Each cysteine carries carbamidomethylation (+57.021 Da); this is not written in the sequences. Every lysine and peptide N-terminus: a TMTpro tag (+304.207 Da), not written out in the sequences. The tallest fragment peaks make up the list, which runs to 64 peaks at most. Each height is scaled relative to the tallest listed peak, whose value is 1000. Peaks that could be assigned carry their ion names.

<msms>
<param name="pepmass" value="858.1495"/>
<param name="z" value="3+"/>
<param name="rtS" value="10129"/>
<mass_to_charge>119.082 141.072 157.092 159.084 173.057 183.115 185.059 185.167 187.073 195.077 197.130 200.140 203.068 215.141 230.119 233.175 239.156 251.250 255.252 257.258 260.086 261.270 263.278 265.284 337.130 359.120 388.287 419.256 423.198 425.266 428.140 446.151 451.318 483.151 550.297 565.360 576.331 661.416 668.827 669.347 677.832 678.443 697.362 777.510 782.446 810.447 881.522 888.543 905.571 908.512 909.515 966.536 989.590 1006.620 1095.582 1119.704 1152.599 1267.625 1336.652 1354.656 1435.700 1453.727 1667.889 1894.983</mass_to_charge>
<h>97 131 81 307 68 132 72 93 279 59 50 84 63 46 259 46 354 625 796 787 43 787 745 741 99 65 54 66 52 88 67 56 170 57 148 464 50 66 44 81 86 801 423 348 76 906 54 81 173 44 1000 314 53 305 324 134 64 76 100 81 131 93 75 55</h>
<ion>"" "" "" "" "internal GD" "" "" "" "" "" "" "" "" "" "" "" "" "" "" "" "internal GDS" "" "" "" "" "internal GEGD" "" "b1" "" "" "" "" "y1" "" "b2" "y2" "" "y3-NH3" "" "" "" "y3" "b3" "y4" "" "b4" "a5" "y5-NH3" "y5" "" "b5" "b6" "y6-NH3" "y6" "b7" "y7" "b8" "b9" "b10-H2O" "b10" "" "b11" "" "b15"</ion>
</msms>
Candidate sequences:
1. NMFLVGEGDSVITQVLNK | confident
Mods: only the fixed ones | Molecular formula: C102[13C]14H192N24[15N]4O34S | Calculated monoisotopic mass: 2571.4228 Da | Mass error: +1.5 ppm | Bonds covered: 17 of 17 | Neutral mass: 2571.427 Da | Stretches of unproven order: none

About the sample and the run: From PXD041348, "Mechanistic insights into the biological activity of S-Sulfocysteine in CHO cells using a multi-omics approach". This sample is of Cricetulus griseus origin. Recorded for this sample: run type: fraction series; strain: CHO-K1 GS; material: cells; extract: tryptic peptides, high pH reversed-phase fraction; fraction: fraction 4. Digestion of the proteins employed trypsin. The peptides were measured on timsTOF Pro.